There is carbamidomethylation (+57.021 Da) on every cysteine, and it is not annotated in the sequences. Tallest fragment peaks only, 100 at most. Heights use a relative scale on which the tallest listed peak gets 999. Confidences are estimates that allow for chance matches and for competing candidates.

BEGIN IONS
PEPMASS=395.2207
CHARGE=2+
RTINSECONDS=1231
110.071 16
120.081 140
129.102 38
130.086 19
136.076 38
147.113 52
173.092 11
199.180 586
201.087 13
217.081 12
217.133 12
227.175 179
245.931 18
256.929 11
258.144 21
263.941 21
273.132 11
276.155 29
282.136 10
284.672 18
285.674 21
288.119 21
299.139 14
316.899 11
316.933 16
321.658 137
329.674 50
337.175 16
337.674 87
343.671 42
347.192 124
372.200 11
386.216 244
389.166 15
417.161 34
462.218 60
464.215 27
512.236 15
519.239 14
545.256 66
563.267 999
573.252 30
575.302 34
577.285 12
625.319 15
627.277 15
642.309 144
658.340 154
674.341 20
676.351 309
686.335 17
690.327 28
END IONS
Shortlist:
1. LLTDAEK (99%)
Molecular formula: C34H60N8O13
Precursor error: -1.4 ppm
Stretches of unproven order: none
Fragment annotation: y1 +K (147.113); y2 +E (276.155); y3 +A (347.192); y4 +D (462.218); y5 +T (563.267); y5^2 (282.136); y6 +L (676.351); b2 +LL (227.175); y1-H2O (129.102); y1-NH3 (130.086); y2-H2O (258.144); y5-H2O (545.256); y5-H2O^2 (273.132); y6-H2O (658.340); y6-H2O^2 (329.674); b6-H2O (625.319); a2 (199.180); p-H2O^2 (386.216); int(AE-CO) (173.092); int(AE) (201.087); int(TD) (217.081); int(TDA) (288.119); int(TDAE) (417.161)

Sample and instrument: Recorded for this sample: run type: standard. Fragmentation | HCD. Sample: chemically synthesised peptides.